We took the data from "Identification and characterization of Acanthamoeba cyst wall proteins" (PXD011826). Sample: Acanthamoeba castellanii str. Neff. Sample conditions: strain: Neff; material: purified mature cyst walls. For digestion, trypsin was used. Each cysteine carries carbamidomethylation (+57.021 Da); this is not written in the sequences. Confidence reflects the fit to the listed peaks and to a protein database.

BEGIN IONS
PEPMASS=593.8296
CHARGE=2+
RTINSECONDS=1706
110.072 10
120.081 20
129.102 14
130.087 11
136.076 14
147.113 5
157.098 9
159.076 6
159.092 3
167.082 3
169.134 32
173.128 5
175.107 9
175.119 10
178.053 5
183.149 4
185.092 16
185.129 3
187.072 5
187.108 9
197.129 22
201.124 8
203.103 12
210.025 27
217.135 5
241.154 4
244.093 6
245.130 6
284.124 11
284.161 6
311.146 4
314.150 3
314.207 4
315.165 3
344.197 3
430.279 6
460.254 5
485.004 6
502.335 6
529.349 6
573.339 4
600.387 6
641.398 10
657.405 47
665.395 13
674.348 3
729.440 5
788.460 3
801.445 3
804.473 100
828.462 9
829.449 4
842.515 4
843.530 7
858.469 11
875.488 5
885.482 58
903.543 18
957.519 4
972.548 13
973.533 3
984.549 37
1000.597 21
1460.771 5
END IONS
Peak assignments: immonium F (120.081), a2 (159.076), y1 (175.119), b2 (187.072), b3 (284.124), int PVF (344.197), y4 (430.279), y5 (529.349), y6 (600.387), y7 (657.405), y8 (804.473), y9 (903.543), y10 (1000.597)
Proposed peptides:
* DAPVFGAVGVVR (probable, 90%)
Molecular formula: C54H87N15O15
Monoisotopic mass: 1185.6506 Da
Bonds covered: 8 of 11
Protein match: Dolichyl-diphosphooligosaccharide--protein glycosyltransferase subunit 2 (ACA1_265460, L8H4E5)
Protein positions: 434-445
Protein's organism: Acanthamoeba castellanii
Order not shown by the fragments: D1-A2, G9-V11